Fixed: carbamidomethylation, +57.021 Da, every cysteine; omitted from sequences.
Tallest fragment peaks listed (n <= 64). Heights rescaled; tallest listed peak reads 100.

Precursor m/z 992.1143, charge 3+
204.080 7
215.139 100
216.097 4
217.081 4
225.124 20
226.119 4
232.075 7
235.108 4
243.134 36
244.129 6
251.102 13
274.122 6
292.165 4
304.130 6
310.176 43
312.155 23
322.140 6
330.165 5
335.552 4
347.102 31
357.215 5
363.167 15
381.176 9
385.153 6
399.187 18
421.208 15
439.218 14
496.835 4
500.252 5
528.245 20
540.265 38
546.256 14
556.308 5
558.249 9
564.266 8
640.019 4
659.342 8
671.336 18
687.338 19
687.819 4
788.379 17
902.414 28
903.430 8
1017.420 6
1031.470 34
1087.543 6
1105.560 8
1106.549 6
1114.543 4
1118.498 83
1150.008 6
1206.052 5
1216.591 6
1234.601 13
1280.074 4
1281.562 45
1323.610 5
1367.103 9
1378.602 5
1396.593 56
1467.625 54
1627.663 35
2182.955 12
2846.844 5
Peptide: ELSSFIDKGQELCADYSENTFTEYK
Est. probability: 99%
Molecular formula: C130H192N30O48S; Calculated monoisotopic mass: 2973.3226 Da; Intensity explained: 87%; Bond coverage: 18 of 24; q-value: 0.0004; Source protein: Vitamin D-binding protein (GC, P02774); Organism: Homo sapiens; Observed mass: 2973.321 Da
Interpreted peaks:
internal CA-CO	204.080
a2	215.139
internal NT	216.097
internal SE	217.081
b2-H2O	225.124
internal CA	232.075
internal SF	235.108
b2	243.134
internal DK	244.129
internal YS	251.102
internal LC	274.122
y2-H2O	292.165
internal SSF-H2O	304.130
y2	310.176
b3-H2O	312.155
internal SSF	322.140
b3	330.165
internal CAD	347.102
internal IDK	357.215
internal NTF	363.167
b4-H2O	399.187
y3-H2O	421.208
y3	439.218
y4	540.265
b5-H2O	546.256
b5	564.266
b6-H2O	659.342
y5	687.338
y6	788.379
y7	902.414
b8-NH3	903.430
y8	1031.470
b10-H2O	1087.543
b10	1105.560
y9	1118.498
y20++	1206.052
b11-H2O	1216.591
b11	1234.601
y10	1281.562
y11-H2O	1378.602
y11	1396.593
y12	1467.625
y13	1627.663
y18	2182.955

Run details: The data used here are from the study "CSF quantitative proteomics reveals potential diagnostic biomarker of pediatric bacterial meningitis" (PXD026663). Sample origin: Homo sapiens. Sample conditions: material: cerebrospinal fluid. Proteolysis: trypsin. Acquired on Q Exactive. Charge deconvolution was applied to those fragments whose charge was readable.